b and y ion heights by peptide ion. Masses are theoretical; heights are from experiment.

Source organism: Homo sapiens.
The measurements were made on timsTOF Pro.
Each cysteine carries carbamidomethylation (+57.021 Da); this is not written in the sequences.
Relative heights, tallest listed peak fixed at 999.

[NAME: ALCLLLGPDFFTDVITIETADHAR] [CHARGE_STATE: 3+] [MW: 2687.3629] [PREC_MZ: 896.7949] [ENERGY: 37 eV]
246.16 [426] [y2]
345.16 [639] [b3]
383.21 [437] [y3]
456.73 [395] [y8++]
458.24 [695] [b4]
498.24 [87] [y4]
507.25 [625] [y9++]
571.33 [227] [b5]
613.33 [384] [y11++]
670.33 [175] [y6]
684.41 [203] [b6]
741.43 [384] [b7]
794.90 [388] [y14++]
799.37 [133] [y7]
912.45 [203] [y8]
974.48 [594] [y17++]
1002.99 [999] [y18++]
1013.50 [650] [y9]
1059.53 [314] [y19++]
1116.07 [84] [y20++]
1126.59 [77] [y10]
1225.65 [290] [y11]

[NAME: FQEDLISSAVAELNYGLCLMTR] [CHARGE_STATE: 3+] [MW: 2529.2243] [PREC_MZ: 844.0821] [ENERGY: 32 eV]
407.21 [896] [y3]
633.29 [999] [b5]
680.32 [618] [y5]
720.85 [927] [y12++]
746.37 [93] [b6]
850.43 [721] [y7]
991.47 [185] [b9]
1013.49 [525] [y8]
1127.53 [412] [y9]

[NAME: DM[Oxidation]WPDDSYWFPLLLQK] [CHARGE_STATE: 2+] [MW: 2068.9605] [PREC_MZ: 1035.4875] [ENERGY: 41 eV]
388.26 [493] [y3]
449.15 [971] [b3]
501.34 [687] [y4]
546.20 [389] [b4]
711.48 [999] [y6]
858.54 [423] [y7]
863.29 [652] [b7]
1026.35 [534] [b8]
1044.62 [486] [y8]
1212.43 [62] [b9]

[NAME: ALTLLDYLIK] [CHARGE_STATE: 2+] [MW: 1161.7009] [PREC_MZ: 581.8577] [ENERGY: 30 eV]
286.18 [371] [b3]
399.26 [428] [b4]
512.34 [171] [b5]
536.34 [247] [y4]
651.37 [561] [y5]
764.46 [999] [y6]
790.43 [219] [b7]
877.54 [419] [y7]
978.59 [243] [y8]

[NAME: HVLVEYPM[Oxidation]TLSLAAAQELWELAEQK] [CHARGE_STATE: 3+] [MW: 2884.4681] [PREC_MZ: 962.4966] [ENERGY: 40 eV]
475.25 [860] [y4]
578.33 [481] [b5]
588.34 [372] [y5]
637.32 [656] [y10++]
643.83 [598] [b11++]
708.36 [401] [y12++]
735.89 [817] [b13++]
741.39 [460] [b6]
771.41 [510] [b14++]
806.92 [576] [b15++]
903.46 [284] [y7]
935.47 [591] [b17++]
1016.54 [489] [y8]
1073.05 [999] [y19++]

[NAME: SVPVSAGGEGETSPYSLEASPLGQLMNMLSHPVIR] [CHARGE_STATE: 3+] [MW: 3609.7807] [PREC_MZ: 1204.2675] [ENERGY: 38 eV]
383.23 [831] [b4]
541.30 [880] [b6]
598.32 [811] [b7]
655.34 [475] [b8]
784.38 [999] [b9]
853.47 [89] [y15++]
896.98 [742] [y16++]
970.45 [475] [b11]
997.02 [198] [y18++]
1071.50 [801] [b12]

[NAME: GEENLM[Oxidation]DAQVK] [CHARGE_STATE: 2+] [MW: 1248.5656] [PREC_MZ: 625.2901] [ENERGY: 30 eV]
246.18 [127] [y2]
316.11 [182] [b3]
374.24 [185] [y3]
430.16 [80] [b4]
445.28 [285] [y4]
543.24 [213] [b5]
560.30 [518] [y5]
690.28 [167] [b6]
707.34 [999] [y6]
805.30 [100] [b7]
820.42 [413] [y7]
876.34 [22] [b8]
934.47 [92] [y8]
1004.40 [69] [b9]
1063.51 [39] [y9]
1103.47 [46] [b10]

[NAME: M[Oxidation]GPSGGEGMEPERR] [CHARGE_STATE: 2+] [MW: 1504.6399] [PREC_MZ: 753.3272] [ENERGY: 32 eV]
331.22 [798] [y2]
503.19 [999] [b6]
557.32 [596] [y4]
632.23 [983] [b7]
874.42 [451] [y7]
1331.54 [435] [b13]

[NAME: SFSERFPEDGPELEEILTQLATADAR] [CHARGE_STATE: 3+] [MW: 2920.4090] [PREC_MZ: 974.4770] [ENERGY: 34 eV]
235.11 [255] [b2]
246.16 [578] [y2]
361.18 [132] [y3]
423.23 [426] [y8++]
432.22 [519] [y4]
473.75 [769] [y9++]
530.29 [93] [y10++]
533.27 [999] [y5]
586.84 [534] [y11++]
604.30 [563] [y6]
607.28 [294] [b5]
689.80 [514] [b12++]
717.39 [313] [y7]
754.35 [49] [b6]
810.86 [426] [b14++]
845.45 [656] [y8]
875.38 [578] [b15++]
931.93 [416] [b16++]
946.50 [617] [y9]
980.45 [235] [b8]
988.47 [764] [b17++]
1038.99 [372] [b18++]
1059.58 [289] [y10]
1084.54 [318] [y20++]
1103.02 [362] [b19++]
1152.50 [122] [b10]
1159.56 [343] [b20++]
1172.66 [294] [y11]
1195.08 [274] [b21++]
1245.61 [348] [b22++]
1281.12 [323] [b23++]
1374.16 [348] [b25++]
1620.72 [44] [b14]

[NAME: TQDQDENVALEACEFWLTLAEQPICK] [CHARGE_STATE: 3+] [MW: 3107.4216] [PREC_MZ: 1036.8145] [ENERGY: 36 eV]
307.14 [643] [y2]
345.14 [831] [b3]
473.20 [198] [b4]
517.28 [698] [y4]
530.28 [183] [y9++]
645.34 [594] [y5]
679.86 [440] [y11++]
717.27 [732] [b6]
774.38 [999] [y6]
831.31 [376] [b7]
845.42 [623] [y7]
930.38 [188] [b8]
933.45 [331] [y15++]
958.50 [450] [y8]
997.97 [297] [y16++]
1001.42 [435] [b9]
1054.51 [292] [y17++]
1059.55 [400] [y9]
1090.03 [193] [y18++]
1114.50 [682] [b10]
1172.63 [262] [y10]
1243.54 [282] [b11]
1314.58 [311] [b12]